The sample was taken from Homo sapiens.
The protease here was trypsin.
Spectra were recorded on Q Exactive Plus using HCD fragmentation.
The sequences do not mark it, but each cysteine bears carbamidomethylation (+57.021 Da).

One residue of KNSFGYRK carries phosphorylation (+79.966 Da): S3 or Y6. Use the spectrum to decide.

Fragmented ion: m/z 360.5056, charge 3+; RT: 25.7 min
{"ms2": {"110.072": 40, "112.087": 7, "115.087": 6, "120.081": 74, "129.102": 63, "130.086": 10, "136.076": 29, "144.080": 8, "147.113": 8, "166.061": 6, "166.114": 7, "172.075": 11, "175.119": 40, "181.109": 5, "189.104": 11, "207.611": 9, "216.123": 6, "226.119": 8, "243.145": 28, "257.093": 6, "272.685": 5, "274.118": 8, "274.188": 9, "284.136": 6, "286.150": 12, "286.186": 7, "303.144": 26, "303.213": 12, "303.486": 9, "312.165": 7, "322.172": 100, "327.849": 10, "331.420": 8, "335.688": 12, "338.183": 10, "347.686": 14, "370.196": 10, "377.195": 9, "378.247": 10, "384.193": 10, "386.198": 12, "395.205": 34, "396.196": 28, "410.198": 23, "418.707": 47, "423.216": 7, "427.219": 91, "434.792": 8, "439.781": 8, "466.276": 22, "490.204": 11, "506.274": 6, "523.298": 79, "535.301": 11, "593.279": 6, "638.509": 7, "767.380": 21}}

S3, not Y6, is consistent with y5++ at 335.688, y3 at 466.276 and y4 at 523.298. The position is S3, as in KNS[+79.9663]FGYRK.

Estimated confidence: secure, 99%
Fragment assignments:
112.087 imm(R-NH3)
120.081 imm(F)
129.102 y1-H2O
130.086 y1-NH3
136.076 imm(Y)
147.113 y1
226.119 b2-NH3
243.145 b2
286.186 y2-NH3
303.213 y2
312.165 b3-H3PO4
327.849 precursor-H3PO4+++
335.688 y5++
370.196 y6-H3PO4++
377.195 int(GYR)
427.219 y7-H3PO4++
466.276 y3
506.274 y4-NH3
523.298 y4